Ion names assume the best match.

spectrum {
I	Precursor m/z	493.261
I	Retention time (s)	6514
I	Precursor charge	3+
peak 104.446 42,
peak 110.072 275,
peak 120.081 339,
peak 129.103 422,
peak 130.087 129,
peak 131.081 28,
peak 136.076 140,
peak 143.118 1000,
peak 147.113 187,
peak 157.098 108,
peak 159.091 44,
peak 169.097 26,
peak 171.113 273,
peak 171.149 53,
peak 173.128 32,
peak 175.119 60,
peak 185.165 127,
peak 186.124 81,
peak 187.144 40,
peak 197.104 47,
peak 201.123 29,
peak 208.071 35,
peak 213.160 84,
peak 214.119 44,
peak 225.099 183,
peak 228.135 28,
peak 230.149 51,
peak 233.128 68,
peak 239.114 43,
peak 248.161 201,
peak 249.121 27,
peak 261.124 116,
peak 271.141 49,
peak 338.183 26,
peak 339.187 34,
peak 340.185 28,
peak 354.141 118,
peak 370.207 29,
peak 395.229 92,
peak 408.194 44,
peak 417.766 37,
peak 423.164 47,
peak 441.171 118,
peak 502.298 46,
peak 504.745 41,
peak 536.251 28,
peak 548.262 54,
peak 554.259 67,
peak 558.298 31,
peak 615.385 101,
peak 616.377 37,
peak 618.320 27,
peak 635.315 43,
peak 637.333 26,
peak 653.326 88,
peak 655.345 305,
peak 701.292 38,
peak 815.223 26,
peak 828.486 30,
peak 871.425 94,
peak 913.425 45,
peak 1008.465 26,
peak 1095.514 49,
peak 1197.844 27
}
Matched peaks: 147.113 [y1], 248.161 [y2], 395.229 [y3], 558.298 [y4], 655.345 [y5], 871.425 [y7], 504.745 [y8++], 1095.514 [y9], 548.262 [y9++], 171.113 [b2], 129.103 [y1-H2O], 130.087 [y1-NH3], 230.149 [y2-H2O], 271.141 [y4-NH3++], 637.333 [y5-H2O], 143.118 [a2], 173.128 [LS-CO internal], 185.165 [VL-CO internal], 197.104 [SH-CO internal], 201.123 [LS internal], 213.160 [VL internal], 225.099 [SH internal], 233.128 [PY-CO internal], 239.114 [HT internal], 261.124 [PY internal], 338.183 [LSH internal], 354.141 [HTD internal], 408.194 [PYF internal], 441.171 [SHTD internal], 110.072 [imm(H)], 120.081 [imm(F)], 136.076 [imm(Y)]
Rank 1: AVVLSHTDPYFTK - 0.99
Bond coverage: 9 of 12
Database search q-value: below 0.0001
Organism: Bordetella bronchiseptica
Observed mass: 1476.761 Da
Stretches of unproven order: A1-V2, V3-L4, T7-D8

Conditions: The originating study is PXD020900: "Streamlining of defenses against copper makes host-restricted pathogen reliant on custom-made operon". Organism: Bordetella bronchiseptica. Digested with trypsin. Measurements were performed with Q Exactive as the instrument.